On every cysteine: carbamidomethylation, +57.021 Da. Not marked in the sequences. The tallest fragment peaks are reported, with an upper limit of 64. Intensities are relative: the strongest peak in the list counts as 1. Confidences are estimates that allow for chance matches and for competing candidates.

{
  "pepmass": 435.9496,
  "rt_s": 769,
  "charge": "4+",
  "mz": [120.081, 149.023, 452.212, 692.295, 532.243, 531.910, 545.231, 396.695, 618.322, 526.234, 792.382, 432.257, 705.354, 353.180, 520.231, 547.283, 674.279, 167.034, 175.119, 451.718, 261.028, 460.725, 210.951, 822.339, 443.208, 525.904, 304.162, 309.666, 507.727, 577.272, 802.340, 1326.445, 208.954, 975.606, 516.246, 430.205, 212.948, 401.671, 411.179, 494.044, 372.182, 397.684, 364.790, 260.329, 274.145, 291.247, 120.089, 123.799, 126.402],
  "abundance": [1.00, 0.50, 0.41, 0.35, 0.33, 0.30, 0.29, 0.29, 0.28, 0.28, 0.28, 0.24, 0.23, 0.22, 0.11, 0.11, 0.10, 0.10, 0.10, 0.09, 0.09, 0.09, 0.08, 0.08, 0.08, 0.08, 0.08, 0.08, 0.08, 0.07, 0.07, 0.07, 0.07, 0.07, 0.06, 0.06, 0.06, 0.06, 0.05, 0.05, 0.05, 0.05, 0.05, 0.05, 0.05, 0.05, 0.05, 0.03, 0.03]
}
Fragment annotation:
y1: 175.119
y2: 304.162
y3: 432.257
y4: 547.283
y4^2: 274.145
y5: 618.322
y5^2: 309.666
y6: 705.354
y6^2: 353.180
y7: 792.382
y7^2: 396.695
y8^2: 460.725
y14^3: 531.910
b5: 577.272
b6: 692.295
b7^2: 411.179
y8-H2O^2: 451.718
y8-NH3^2: 452.212
y9-H2O^2: 516.246
ARSD internal: 430.205
immonium F: 120.081
y14^3 isotope: 532.243
First choice: FARSDDEQSSADKER (0.99)
Modified residues: none; Elemental formula: C69H109N23O30; Calculated monoisotopic mass: 1739.7711 Da; Error: -1.0 ppm; Explained intensity: 64%; Source protein: Aryl hydrocarbon receptor nuclear translocator (ARNT, P27540); Protein positions: 74-88; Precursor neutral mass: 1739.769 Da; Residues whose order the peaks leave open: A2-D5

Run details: The sample was sourced from Homo sapiens. Protein cleavage by trypsin. Fragmented using HCD.